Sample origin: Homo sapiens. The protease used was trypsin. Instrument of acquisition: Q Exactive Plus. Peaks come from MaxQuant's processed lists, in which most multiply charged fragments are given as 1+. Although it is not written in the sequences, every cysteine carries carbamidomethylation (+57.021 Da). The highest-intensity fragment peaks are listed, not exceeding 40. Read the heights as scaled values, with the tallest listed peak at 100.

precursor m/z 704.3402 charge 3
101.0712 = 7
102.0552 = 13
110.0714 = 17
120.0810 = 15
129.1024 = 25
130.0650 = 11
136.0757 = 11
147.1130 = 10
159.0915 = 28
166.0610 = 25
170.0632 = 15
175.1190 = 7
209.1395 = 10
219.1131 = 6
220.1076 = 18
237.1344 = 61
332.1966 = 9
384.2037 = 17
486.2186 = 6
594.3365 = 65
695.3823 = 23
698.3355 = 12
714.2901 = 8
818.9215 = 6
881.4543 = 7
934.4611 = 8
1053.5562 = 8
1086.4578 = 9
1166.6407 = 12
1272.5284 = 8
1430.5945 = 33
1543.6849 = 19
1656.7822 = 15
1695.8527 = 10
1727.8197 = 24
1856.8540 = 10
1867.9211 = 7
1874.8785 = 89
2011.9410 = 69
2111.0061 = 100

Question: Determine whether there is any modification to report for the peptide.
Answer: None.

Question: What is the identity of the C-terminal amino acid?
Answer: Lysine, i.e. K.

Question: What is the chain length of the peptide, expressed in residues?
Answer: Its length is 17 residues.

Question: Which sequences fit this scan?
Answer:
1) VHFALLGTWDEKMECFK (confidence 0.99)

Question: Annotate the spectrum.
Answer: 147.11 -> y1 | 714.29 -> y5 | 486.22 -> y7^2 | 1086.46 -> y8 | 1272.53 -> y9 | 1430.59 -> y11 | 1543.68 -> y12 | 1656.78 -> y13 | 1727.82 -> y14 | 1874.88 -> y15 | 2011.94 -> y16 | 237.13 -> b2 | 384.20 -> b3 | 129.10 -> y1-18 | 1856.85 -> y15-18 | 332.20 -> b6-18^2 | 209.14 -> a2 | 698.34 -> prec-18^3 | 2111.01 -> prec | 219.11 -> internal FA | 102.06 -> imm E | 110.07 -> imm H | 120.08 -> imm F | 159.09 -> imm W

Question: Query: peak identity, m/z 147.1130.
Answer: m/z 147.1130 is due to y1, that is, the last residue (K), charge 1+.

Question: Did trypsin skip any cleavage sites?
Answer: The enzyme failed to cut after K12, giving a count of 1.

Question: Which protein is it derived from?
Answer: Oxysterol-binding protein 1 (OSBP, P22059), residues 638 to 654.

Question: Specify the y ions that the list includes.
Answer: y1, y5, y7, y8, y9, y11, y12, y13, y14, y15 and y16.